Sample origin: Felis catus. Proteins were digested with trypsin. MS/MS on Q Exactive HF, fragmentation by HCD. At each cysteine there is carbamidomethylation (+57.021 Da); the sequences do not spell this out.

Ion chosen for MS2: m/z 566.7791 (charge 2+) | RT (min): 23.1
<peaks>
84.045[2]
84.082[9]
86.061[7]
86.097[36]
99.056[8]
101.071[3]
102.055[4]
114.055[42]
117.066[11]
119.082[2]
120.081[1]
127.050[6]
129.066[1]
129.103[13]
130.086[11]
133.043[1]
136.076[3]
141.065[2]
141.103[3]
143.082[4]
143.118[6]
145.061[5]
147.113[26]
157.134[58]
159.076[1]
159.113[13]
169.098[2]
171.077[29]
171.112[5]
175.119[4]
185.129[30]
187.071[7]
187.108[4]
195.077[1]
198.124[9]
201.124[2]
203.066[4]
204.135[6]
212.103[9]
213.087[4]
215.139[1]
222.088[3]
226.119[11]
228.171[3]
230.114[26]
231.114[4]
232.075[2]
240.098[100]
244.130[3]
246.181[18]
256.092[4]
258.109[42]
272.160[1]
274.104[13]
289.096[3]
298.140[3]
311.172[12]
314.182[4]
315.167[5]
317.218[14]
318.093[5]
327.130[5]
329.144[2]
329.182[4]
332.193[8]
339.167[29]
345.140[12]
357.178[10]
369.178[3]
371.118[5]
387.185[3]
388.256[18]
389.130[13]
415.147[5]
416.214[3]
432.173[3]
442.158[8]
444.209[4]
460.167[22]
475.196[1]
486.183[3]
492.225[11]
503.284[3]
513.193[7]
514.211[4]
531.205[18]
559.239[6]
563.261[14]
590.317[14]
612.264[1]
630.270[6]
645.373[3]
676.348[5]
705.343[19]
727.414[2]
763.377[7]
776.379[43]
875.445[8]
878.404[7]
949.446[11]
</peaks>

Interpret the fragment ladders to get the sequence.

Taking the precursor at m/z 566.7791 with its charge of 2+, we get a neutral mass of 1131.544 Da.

Series: y; read from: C-terminus; start: water plus a proton (19.018):
y1 147.113: +128.095 = K
y2 246.181: +99.068 = V
y3 317.218: +71.037 = A
y4 388.256: +71.038 = A
y5 503.284: +115.028 = D
y6 590.317: +87.033 = S
y7 705.343: +115.026 = D
y8 776.379: +71.036 = A
y9 875.445: +99.066 = V
Between the last y ion and the whole peptide (MH+): 257.11 = possibly A + W, or E + Q (order not shown)

b series, N-terminal residue first, counted from a proton (1.007):
b1 114.055: +113.048 = A with the terminal +42.01
b2 171.077: +57.022 = G
b3 258.109: +87.032 = S
b4 357.178: +99.069 = V
b(n) 630.270: +273.092 = possibly S + W (order not shown)

Calculated mass 1131.541 Da; matched peptide [Acetyl]-AGSVADSDAAVK.

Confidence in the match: almost certain, 99%
Ions assigned:
147.11: y1
246.18: y2
317.22: y3
388.26: y4
503.28: y5
590.32: y6
705.34: y7
776.38: y8
875.45: y9
114.06: b1
171.08: b2
258.11: b3
357.18: b4
630.27: b7
129.10: y1-H2O
130.09: y1-NH3
228.17: y2-H2O
240.10: b3-H2O
339.17: b4-H2O
612.26: b7-H2O
86.06: a1
143.08: a2
230.11: a3
329.18: a4
117.07: internal GS-CO
127.05: internal GS-H2O
143.12: internal VA-CO
145.06: internal GS
159.08: internal AD-CO
159.11: internal SV-CO
169.10: internal SV-H2O
171.11: internal VA
187.07: internal AD
187.11: internal SV
203.07: internal DS
226.12: internal GSV-H2O
244.13: internal GSV
256.09: internal ADS-H2O
274.10: internal ADS
315.17: internal GSVA
318.09: internal DSD
345.14: internal SDAA
389.13: internal ADSD
84.08: Imm-K-NH3